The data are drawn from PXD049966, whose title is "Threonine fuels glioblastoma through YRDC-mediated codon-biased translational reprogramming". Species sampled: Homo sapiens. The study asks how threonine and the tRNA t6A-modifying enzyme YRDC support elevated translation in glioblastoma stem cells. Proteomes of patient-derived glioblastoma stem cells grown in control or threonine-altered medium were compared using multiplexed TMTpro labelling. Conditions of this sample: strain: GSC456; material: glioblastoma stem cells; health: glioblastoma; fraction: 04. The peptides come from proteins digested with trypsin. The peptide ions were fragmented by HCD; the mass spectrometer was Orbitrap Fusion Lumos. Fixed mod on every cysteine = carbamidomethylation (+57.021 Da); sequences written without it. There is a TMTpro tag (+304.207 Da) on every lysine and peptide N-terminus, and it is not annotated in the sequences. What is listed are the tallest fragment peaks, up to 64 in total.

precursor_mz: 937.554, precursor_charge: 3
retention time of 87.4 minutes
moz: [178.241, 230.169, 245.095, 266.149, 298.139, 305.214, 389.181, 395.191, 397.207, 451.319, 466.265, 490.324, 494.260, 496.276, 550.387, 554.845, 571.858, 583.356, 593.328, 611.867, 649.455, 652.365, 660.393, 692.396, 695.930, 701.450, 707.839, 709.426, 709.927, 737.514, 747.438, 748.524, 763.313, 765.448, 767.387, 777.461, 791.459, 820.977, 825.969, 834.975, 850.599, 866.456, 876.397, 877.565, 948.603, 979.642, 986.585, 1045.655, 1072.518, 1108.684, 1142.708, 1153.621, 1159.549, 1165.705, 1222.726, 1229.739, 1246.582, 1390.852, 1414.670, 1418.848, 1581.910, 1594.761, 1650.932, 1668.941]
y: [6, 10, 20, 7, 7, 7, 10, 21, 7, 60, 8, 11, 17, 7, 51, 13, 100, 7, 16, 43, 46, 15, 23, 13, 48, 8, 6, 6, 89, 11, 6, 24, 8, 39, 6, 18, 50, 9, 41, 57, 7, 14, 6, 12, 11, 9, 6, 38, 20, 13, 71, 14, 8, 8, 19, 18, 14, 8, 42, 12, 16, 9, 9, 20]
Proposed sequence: KLEEGGPVYSPPAEVVVK (0.99)
PTMs: only the fixed ones | Explained intensity: 73% | Cleavages seen: 17 of 17 | From protein: Mitochondrial proton/calcium exchanger protein (LETM1, O95202) | Residues the ladder does not order: none
Assigned peaks:
int. PPA	266.149
int. PAE	298.139
intact tag	305.214
int. PPAE	395.191
int. PAEV	397.207
y1	451.319
b3^2+	490.324
int. PPAEV	494.260
int. PAEVV	496.276
y2	550.387
b4^2+	554.845
y8^2+	571.858
b5^2+	583.356
int. PPAEVV	593.328
b6^2+	611.867
y3	649.455
b7^2+	660.393
b8^2+	709.927
b1	737.514
y4	748.524
b9^2+	791.459
b10-H2O^2+	825.969
b10^2+	834.975
b2	850.599
y5	877.565
y6	948.603
b3	979.642
y7	1045.655
b4	1108.684
y8	1142.708
b5	1165.705
b6	1222.726
y9	1229.739
a8	1390.852
b8	1418.848
b9	1581.910
b10-H2O	1650.932
b10	1668.941
Further peaks fit a co-eluting peptide: VM[Oxidation]TIPYQPM[Oxidation]PASSPVICAGGQDR (3+), giving b3 652.365, y7 763.313, b4 765.448, y8 876.397, y10 1072.518, b7 1153.621, y11 1159.549, y12 1246.582, y14 1414.670